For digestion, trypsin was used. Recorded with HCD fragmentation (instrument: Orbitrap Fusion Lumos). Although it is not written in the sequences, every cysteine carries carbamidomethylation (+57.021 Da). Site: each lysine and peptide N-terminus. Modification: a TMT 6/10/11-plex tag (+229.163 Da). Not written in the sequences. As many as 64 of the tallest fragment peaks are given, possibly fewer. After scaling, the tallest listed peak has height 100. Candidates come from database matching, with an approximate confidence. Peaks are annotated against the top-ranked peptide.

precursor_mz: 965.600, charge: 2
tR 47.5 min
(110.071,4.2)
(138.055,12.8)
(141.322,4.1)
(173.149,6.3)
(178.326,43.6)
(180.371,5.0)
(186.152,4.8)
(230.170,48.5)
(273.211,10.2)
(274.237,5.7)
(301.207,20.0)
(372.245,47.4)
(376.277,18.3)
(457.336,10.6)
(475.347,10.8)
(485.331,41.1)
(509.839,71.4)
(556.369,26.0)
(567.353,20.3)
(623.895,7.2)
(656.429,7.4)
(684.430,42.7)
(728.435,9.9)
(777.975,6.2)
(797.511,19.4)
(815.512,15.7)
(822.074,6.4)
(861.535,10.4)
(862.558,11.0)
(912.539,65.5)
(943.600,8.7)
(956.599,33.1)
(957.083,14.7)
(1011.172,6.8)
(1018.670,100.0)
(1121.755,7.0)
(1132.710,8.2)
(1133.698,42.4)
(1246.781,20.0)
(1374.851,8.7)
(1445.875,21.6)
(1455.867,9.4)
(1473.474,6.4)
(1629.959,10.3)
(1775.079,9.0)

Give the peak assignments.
{"y1": 376.28, "y2": 475.35, "y5": 1018.67, "y6": 1133.70, "y6^2": 567.35, "y7": 1246.78, "y7^2": 623.90, "y8": 1374.85, "y9": 1445.88, "y11^2": 815.51, "b1": 301.21, "b2": 372.25, "b3": 485.33, "b4": 556.37, "b5": 684.43, "b6": 797.51, "b7": 912.54, "b10": 1455.87, "b10^2": 728.44, "b11^2": 777.98, "a1": 273.21, "a3": 457.34, "a5": 656.43, "p-H2O^2": 956.60, "p-NH3^2": 957.08, "whole tag": 230.17}

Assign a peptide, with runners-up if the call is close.
AAIAQLN(+0.98)GKEVK
Confidence: 99%
Also possible: none